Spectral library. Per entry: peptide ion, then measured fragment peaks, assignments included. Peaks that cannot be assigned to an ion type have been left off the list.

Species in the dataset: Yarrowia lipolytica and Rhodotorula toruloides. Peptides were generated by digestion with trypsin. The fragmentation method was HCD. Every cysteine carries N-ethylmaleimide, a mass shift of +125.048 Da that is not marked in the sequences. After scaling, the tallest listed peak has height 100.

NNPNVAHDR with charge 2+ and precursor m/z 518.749
110.071 : 3 Imm-H
175.118 : 9 y1
201.098 : 5 a2
212.066 : 20 b2-17
212.102 : 6 internal-NP
229.092 : 27 b2
309.118 : 3 b3-17
311.170 : 3 internal-PNV
326.143 : 3 b3
395.701 : 3 y7-18(2+)
404.706 : 87 y7(2+)
423.159 : 3 b4-17
427.204 : 5 y3
461.727 : 13 y8(2+)
498.241 : 20 y4
510.236 : 40 parent-17(2+)
597.309 : 12 y5
711.357 : 12 y6
808.406 : 100 y7
Match confidence: confident, 99%

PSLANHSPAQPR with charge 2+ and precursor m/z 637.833
110.071 : 18 Imm-H
175.120 : 17 y1
272.169 : 26 y2
489.241 : 25 y9(2+)
545.792 : 24 y10(2+)
568.321 : 79 y5
589.306 : 32 y11(2+)
620.310 : 50 b6
628.823 : 51 parent-18(2+)
629.315 : 71 parent-17(2+)
655.353 : 100 y6
792.405 : 73 y7
906.451 : 70 y8
977.482 : 28 y9
Match confidence: confident, 99%